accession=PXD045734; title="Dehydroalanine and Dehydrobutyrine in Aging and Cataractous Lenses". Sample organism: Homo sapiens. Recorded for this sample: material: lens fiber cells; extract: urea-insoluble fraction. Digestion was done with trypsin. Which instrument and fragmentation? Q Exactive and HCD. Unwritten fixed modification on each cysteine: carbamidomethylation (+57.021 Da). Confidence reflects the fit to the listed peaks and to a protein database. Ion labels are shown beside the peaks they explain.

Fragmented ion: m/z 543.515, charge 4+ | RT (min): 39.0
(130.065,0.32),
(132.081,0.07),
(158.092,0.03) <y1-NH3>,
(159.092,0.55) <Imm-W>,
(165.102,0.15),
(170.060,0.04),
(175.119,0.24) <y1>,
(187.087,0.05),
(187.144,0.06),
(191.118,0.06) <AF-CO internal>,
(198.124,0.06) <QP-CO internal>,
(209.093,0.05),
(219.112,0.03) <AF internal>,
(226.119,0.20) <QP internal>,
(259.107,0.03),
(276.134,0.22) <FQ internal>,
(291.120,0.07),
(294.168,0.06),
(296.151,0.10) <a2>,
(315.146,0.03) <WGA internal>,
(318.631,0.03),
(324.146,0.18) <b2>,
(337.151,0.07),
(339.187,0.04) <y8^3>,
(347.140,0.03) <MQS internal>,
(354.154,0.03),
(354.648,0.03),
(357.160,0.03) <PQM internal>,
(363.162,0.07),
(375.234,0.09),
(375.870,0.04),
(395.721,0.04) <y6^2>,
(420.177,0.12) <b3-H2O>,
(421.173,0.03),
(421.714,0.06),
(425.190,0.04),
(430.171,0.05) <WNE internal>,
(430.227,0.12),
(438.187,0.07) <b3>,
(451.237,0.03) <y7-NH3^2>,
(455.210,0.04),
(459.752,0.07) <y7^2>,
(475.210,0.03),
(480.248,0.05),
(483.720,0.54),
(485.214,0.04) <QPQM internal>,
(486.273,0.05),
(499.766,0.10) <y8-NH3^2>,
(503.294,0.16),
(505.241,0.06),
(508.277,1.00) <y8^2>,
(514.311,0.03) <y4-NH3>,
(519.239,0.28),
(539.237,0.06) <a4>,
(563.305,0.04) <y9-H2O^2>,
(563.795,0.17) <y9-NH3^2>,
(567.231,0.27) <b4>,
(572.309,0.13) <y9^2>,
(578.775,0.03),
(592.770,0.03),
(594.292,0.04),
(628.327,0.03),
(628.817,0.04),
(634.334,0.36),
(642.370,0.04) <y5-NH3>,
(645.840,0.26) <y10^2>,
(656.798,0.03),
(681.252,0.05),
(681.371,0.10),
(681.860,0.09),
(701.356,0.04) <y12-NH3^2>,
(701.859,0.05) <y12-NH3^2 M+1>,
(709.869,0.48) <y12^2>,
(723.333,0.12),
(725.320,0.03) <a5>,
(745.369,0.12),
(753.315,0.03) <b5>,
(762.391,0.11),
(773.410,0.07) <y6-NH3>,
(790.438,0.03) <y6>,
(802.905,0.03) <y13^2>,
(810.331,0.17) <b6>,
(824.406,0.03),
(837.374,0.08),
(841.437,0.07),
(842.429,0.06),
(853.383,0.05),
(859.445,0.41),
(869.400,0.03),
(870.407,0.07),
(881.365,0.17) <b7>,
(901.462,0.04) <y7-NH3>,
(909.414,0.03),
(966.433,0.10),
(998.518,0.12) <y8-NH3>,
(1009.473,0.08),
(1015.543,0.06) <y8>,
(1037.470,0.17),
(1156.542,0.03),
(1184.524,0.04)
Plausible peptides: {"HWNEWGAFQPQMQSLRR": 0.99}
Mods: none | Elemental formula: C97H139N31O25S | Intensity explained: 52% | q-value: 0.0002 | Protein's organism: Homo sapiens | Observed mass: 2170.031 Da